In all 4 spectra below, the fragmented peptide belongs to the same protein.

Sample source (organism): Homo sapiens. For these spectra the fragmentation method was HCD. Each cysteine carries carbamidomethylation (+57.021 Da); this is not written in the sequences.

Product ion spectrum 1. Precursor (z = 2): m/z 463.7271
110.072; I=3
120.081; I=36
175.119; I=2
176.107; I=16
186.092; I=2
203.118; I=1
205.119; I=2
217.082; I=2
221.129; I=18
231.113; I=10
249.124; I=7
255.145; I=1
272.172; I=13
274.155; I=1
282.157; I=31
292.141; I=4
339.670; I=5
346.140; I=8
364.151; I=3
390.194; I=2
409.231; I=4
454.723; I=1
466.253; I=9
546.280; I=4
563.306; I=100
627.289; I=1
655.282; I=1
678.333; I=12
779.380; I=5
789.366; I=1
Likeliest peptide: FTDPGHPR - almost certain, 99%
Explained peaks: y5 563.306 | immonium F 120.081 | y5 2+ 282.157 | a2 221.129 | y2 272.172 | y6 678.333 | b2-H2O 231.113 | y4 466.253 | b3-H2O 346.140 | b2 249.124 | y7 779.380 | y6 2+ 339.670 | y3 409.231 | internal PGH 292.141 | y5-NH3 546.280 | b3 364.151 | immonium H 110.072 | y1 175.119 | y7 2+ 390.194 | internal TD 217.082 | y2-NH3 255.145 | precursor-H2O 2+ 454.723 | b6 655.282 | a6 627.289

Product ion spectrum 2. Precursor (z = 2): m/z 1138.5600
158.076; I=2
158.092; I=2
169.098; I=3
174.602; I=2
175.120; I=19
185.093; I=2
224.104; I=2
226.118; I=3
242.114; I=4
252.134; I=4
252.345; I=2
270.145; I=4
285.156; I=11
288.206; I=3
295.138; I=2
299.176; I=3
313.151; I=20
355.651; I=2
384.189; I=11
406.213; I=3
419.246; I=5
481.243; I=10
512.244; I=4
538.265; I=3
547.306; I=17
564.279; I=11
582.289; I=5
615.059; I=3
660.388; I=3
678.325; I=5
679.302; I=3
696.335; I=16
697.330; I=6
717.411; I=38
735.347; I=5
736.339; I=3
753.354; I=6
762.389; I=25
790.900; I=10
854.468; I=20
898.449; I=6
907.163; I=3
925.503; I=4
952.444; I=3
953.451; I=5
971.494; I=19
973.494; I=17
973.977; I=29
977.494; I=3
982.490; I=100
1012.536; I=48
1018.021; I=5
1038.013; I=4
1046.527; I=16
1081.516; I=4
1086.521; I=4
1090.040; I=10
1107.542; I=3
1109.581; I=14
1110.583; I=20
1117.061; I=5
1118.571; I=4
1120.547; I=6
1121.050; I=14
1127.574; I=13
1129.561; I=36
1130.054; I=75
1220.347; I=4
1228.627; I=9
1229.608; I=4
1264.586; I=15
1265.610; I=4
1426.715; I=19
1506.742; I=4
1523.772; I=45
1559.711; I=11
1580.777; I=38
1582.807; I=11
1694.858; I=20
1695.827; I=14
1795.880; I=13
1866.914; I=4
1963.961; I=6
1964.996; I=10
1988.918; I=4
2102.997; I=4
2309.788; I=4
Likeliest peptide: PSGAPATNGPPTTDSAHGLQMLR - almost certain, 99%
Explained peaks: y19 2+ 982.490 | precursor-NH3 2+ 1130.054 | y9 1012.536 | y14 1523.772 | y6 717.411 | y15 1580.777 | precursor-H2O 2+ 1129.561 | y19-NH3 2+ 973.977 | y14 2+ 762.389 | y16 1694.858 | b4 313.151 | y7 854.468 | y1 175.120 | y13 1426.715 | y19-H2O 2+ 973.494 | y4 547.306 | y21 2+ 1046.527 | b8 696.335 | b14 1264.586 | y17 1795.880 | y10 1127.574 | b17 1559.711 | b7-H2O 564.279 | a4 285.156 | internal PATN 384.189 | y15 2+ 790.900 | b6 481.243 | y22 2+ 1090.040 | y11 1228.627 | b9 753.354 | y17 2+ 898.449 | y19 1963.961 | y20 2+ 1018.021 | b8-H2O 678.325 | y3 419.246 | b9-H2O 735.347 | b7 582.289 | y21-NH3 2+ 1038.013 | y22-NH3 2+ 1081.516 | internal PAT 270.145 | y18 1866.914 | b3 242.114 | internal GPP 252.134 | y14-NH3 1506.742 | y8 925.503 | b21 1988.918 | internal PATNGP 538.265 | b9-NH3 736.339 | b8-NH3 679.302 | internal AP 169.098 | y5 660.388 | internal GAP 226.118 | y2 288.206 | b4-H2O 295.138 | b3-H2O 224.104 | b2 185.093 | y1-NH3 158.092

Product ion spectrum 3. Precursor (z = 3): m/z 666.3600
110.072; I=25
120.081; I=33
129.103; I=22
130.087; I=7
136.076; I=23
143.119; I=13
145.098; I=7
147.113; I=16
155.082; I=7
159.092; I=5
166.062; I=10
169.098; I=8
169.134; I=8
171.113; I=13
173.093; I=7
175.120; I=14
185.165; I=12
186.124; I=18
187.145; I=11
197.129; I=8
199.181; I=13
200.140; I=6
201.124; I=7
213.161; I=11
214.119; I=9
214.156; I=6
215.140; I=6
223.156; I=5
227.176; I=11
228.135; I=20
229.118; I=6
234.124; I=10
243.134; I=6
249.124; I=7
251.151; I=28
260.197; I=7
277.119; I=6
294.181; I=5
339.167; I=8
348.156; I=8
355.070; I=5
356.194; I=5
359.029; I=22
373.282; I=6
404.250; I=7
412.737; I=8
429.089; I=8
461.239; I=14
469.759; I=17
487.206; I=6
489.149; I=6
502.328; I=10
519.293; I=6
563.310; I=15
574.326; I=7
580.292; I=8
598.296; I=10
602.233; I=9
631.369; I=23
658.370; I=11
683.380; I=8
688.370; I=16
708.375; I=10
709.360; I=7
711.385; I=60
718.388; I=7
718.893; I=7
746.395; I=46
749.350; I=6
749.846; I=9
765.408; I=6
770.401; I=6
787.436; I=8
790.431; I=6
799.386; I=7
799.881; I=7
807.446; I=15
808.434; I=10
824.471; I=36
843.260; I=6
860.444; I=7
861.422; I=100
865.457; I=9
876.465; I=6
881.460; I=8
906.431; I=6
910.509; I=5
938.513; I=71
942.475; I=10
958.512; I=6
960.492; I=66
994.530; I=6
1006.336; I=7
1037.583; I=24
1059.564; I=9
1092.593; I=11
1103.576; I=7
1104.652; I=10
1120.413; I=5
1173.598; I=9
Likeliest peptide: IHPSYLLNVVDN[Deamidated]EELIK - almost certain, 99%
Explained peaks: y7 861.422 | b8 938.513 | y8 960.492 | b6 711.385 | y6 746.395 | b7 824.471 | b2 251.151 | immonium H 110.072 | b9 1037.583 | y5 631.369 | immonium Y 136.076 | y1-H2O 129.103 | internal LN 228.135 | internal NV-CO 186.124 | b8 2+ 469.759 | internal PSYLLN 688.370 | y1 147.113 | internal PSYL 461.239 | internal LL-CO 199.181 | internal LL 227.176 | y3 2+ 187.145 | y4 502.328 | b5 598.296 | y15-NH3 2+ 865.457 | y10 1173.598 | y9 1059.564 | internal NV 214.119 | b7 2+ 412.737 | internal PSY 348.156 | b5-H2O 580.292 | b15-H2O 2+ 860.444 | y1-NH3 130.087 | y2 260.197 | internal PSYLL 574.326 | internal DN[Deamidated]EE 489.149 | internal EL-CO 215.140 | y3 373.282 | internal EL 243.134 | b9 2+ 519.293 | internal N[Deamidated]EEL 487.206 | internal LN-CO 200.140 | a2 223.156 | b6 2+ 356.194

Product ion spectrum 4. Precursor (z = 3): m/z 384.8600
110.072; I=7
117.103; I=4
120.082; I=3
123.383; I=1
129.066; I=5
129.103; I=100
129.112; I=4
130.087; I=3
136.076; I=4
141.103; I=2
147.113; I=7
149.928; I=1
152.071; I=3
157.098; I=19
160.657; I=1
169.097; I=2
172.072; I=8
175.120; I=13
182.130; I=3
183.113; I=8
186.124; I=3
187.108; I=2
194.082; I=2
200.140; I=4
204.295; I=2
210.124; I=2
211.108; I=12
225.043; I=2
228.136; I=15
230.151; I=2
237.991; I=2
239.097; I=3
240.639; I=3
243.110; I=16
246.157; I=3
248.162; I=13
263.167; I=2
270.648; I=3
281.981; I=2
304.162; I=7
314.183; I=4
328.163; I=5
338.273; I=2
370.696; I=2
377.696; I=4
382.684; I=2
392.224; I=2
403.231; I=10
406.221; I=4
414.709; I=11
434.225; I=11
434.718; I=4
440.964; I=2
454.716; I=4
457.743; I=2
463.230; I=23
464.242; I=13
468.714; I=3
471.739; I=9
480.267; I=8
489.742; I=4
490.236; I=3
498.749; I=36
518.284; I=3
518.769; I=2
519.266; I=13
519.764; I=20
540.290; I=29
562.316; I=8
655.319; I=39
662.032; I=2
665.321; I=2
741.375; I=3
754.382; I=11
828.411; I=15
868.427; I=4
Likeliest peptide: GVAGNVDHVER - highly likely, 90%
Explained peaks: a2 129.103 | y5 655.319 | y9 2+ 498.749 | y4 540.290 | y8 2+ 463.230 | b2 157.098 | internal AGN 243.110 | b3 228.136 | y1 175.120 | y6 754.382 | y3 403.231 | internal GN 172.072 | y2 304.162 | immonium H 110.072 | internal AG 129.066 | y5 2+ 328.163 | y8-NH3 2+ 454.716 | y7 868.427 | y6 2+ 377.696 | a3 200.140 | y7 2+ 434.718 | immonium R 129.112 | b10 2+ 489.742 | y9-NH3 2+ 490.236 | y4 2+ 270.648 | b3-H2O 210.124

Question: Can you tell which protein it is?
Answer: Kelch-like protein 29 (KLHL29, Q96CT2).

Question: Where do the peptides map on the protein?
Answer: PSGAPATNGPPTTDSAHGLQMLR (275-297), FTDPGHPR (306-313), IHPSYLLNVVDNEELIK (528-544), GVAGNVDHVER (692-702).

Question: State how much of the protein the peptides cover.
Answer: 7% coverage, from 59 of 875 residues.